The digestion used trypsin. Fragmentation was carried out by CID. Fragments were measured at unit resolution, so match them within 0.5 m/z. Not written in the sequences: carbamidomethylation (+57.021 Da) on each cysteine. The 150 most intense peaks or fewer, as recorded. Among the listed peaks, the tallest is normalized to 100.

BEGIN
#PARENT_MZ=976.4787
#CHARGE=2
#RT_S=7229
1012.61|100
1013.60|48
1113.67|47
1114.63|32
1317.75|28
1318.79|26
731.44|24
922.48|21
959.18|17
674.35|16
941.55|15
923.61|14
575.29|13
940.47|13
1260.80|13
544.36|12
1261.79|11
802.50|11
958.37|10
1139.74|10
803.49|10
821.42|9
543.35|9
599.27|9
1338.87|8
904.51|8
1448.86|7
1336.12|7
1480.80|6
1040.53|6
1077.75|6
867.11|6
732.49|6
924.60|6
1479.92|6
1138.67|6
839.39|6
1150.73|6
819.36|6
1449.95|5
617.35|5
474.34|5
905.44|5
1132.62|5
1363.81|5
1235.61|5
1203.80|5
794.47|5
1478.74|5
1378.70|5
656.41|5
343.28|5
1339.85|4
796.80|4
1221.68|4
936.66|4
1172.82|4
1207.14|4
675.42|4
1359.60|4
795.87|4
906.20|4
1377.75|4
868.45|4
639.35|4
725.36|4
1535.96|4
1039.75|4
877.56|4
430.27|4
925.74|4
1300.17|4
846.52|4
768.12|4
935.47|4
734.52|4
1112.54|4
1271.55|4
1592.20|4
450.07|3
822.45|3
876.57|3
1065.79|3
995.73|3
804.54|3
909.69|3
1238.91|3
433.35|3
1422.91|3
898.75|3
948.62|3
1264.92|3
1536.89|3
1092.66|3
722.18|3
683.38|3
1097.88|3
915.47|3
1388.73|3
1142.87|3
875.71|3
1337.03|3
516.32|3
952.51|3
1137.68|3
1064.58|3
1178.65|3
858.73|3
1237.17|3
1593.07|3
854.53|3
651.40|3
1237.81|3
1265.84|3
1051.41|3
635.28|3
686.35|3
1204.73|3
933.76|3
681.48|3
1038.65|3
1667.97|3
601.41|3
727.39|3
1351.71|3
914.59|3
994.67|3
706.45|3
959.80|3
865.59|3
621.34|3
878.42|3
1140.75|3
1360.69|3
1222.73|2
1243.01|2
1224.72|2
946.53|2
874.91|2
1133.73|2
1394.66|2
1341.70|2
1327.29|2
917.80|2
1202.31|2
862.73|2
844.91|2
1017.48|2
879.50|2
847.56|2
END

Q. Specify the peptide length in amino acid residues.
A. Number of residues: 19.

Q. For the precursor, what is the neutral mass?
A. 1950.943 Da [(m/z − 1.00728) × 2].

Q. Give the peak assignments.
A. 343.28 -> y3; 474.34 -> y4; 575.29 -> y5; 731.44 -> y7; 802.50 -> y8; 915.47 -> y9; 1012.61 -> y10; 1113.67 -> y11; 1260.80 -> y12; 1317.75 -> y13; 1448.86 -> y14; 635.28 -> b6; 839.39 -> b8; 940.47 -> b9; 1221.68 -> b12; 1377.75 -> b14; 1478.74 -> b15; 656.41 -> y6-H2O; 617.35 -> b6-H2O; 821.42 -> b8-H2O; 922.48 -> b9-H2O; 1132.62 -> b11-H2O; 674.35 -> b7-H2O or y6; 732.49 -> y7 isotope; 822.45 -> b8-H2O isotope; 923.61 -> b9-H2O isotope; 1013.60 -> y10 isotope; 1114.63 -> y11 isotope; 1133.73 -> b11-H2O isotope; 1222.73 -> b12 isotope; 1261.79 -> y12 isotope; 1318.79 -> y13 isotope; 1449.95 -> y14 isotope

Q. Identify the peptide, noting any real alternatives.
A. SIDTSMGFTPLAGVTMGTR(+10)
Conf.: 99%
Alternative assignments: nothing close

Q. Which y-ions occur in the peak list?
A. y3, y4, y5, y7, y8, y9, y10, y11, y12, y13 and y14.

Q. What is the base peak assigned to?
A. The m/z 1012.61 peak is y10, meaning the last 10 residues (PLAGVTMGTR), charge 1+.

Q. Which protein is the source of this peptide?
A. Acetate kinase (ackA, A6QHP5), residues 222 to 240.

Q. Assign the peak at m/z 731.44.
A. The signal at m/z 731.44 is annotated y7: the last 7 residues (GVTMGTR), charge 1+.